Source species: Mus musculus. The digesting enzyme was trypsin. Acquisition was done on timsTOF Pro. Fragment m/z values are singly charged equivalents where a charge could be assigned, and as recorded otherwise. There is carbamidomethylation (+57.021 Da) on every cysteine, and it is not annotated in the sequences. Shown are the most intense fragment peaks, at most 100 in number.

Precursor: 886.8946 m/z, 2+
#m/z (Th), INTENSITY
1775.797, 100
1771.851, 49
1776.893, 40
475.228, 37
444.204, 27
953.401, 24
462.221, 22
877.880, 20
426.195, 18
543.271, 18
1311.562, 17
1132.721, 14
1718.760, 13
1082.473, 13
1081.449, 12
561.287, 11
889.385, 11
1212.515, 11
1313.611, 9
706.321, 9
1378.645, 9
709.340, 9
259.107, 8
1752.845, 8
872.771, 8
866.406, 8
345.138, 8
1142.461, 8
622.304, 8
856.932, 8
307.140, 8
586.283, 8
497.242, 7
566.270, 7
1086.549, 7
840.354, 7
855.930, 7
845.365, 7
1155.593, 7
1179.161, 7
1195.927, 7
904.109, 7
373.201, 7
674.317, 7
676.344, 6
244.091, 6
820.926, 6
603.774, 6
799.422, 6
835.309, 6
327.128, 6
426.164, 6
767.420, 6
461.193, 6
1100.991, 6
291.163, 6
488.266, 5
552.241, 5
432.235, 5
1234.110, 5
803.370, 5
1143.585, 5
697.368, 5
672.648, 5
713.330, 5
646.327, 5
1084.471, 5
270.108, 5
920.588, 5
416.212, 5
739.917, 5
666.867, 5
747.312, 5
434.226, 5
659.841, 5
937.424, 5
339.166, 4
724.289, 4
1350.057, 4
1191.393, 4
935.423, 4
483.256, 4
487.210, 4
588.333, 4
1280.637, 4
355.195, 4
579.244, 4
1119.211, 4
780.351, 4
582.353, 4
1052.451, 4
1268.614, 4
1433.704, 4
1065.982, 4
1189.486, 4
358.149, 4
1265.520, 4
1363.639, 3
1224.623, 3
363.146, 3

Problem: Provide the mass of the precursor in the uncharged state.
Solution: Neutral mass = 2 × (m/z − 1.00728) = 1771.775 Da.

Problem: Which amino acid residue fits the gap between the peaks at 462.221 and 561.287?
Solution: The spacing comes out at 99.066. That corresponds to valine (V), residue mass 99.068.

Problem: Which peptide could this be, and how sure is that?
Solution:
  SSSTVVMQDESFPACK: high, 99%

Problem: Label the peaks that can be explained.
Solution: 307.140: y2, 475.228: y4, 622.304: y5, 709.340: y6, 953.401: y8, 1081.449: y9, 1212.515: y10, 1311.562: y11, 363.146: b4, 462.221: b5, 561.287: b6, 935.423: b9, 244.091: b3-H2O, 345.138: b4-H2O, 444.204: b5-H2O, 543.271: b6-H2O, 674.317: b7-H2O, 803.370: b8-NH3, 434.226: a5, 877.880: p-H2O++

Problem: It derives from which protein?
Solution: Microtubule-associated protein 1A (Map1a, Q9QYR6), residues 2758 to 2773; it is shared, with other genes numbering 1.

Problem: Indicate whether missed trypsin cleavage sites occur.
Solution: There are none.